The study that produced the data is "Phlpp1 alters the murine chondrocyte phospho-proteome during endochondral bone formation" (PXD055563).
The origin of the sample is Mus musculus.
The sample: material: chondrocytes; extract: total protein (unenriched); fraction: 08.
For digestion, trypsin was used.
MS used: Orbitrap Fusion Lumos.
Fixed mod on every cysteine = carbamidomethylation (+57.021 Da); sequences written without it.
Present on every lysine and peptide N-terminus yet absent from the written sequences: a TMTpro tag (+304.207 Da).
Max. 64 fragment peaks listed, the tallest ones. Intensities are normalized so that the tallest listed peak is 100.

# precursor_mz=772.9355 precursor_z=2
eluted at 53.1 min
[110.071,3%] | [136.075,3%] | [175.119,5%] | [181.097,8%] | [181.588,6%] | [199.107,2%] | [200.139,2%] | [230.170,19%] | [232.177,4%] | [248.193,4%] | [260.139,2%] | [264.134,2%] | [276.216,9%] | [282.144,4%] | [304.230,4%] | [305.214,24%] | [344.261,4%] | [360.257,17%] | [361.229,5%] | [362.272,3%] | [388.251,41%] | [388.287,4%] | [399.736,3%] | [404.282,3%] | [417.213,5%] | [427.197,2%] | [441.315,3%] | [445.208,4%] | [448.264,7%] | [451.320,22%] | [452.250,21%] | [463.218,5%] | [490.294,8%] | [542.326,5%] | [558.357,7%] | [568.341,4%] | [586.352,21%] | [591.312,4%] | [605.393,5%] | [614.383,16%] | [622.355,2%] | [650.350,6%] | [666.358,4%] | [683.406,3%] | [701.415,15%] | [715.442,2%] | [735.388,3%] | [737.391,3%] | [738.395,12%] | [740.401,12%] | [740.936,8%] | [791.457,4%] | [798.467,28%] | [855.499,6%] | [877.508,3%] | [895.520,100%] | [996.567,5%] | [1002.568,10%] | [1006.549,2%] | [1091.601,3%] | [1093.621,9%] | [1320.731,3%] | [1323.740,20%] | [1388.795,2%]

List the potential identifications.
M(ox)PTPPSYK
Assignment confidence: near certain, 99%

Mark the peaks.
895.520 → y5+
798.467 → y4+
305.214 → whole tag
451.320 → y1+
452.250 → b1+
586.352 → b3-CH4SO+
614.383 → y2+
701.415 → y3+
1093.621 → y7+
740.936 → parent-CH4SO++
181.097 → int PT-H2O
448.264 → y5++
650.350 → b3+
996.567 → y6+
282.144 → int PPS
445.208 → int PPSY
399.736 → y4++
877.508 → y5-H2O+
683.406 → y3-H2O+
136.075 → imm Y
199.107 → int PT
622.355 → a3+
264.134 → int PPS-H2O

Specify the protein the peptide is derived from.
Transketolase (Tkt, P40142), residues 303 to 310.